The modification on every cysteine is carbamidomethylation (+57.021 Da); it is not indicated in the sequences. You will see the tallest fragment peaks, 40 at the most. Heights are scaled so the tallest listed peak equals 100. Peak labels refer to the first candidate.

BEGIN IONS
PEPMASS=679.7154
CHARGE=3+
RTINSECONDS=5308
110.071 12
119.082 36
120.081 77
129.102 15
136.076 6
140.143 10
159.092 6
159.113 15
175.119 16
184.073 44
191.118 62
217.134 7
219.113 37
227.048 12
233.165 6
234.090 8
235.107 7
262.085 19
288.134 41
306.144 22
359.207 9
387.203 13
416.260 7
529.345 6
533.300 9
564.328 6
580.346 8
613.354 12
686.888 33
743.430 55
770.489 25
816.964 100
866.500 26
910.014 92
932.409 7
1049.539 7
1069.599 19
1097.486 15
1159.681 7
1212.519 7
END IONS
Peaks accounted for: {"y1": 175.119, "y3": 416.260, "y4": 529.345, "y7": 770.489, "y10": 1069.599, "y11^2": 613.354, "y12^2": 686.888, "y13^2": 743.430, "y14^2": 816.964, "y15^2": 866.500, "y16^2": 910.014, "b2": 219.113, "b3": 306.144, "b9^2": 533.300, "b3-18": 288.134, "b4-18": 387.203, "a2": 191.118, "int(FS)": 235.107, "int(FLFR)": 564.328, "imm. F": 120.081}
Candidates, best first:
- AFSVFLFRPSDGALLLQR (very high)
Modified residues: none; Molecular formula: C96H149N25O24; Matched intensity: 72%; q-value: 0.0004; Organism: Phaffia rhodozyma

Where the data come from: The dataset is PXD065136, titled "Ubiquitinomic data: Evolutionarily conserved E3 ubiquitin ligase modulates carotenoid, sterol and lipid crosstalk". Sample from Phaffia rhodozyma. Sample conditions: strain: CBS 6938; genotype: wild type; material: cells; time: 12 h culture; extract: K-ε-GG ubiquitin remnant peptide enrichment. Protease used: trypsin. MS/MS on Q Exactive HF-X, fragmentation by HCD.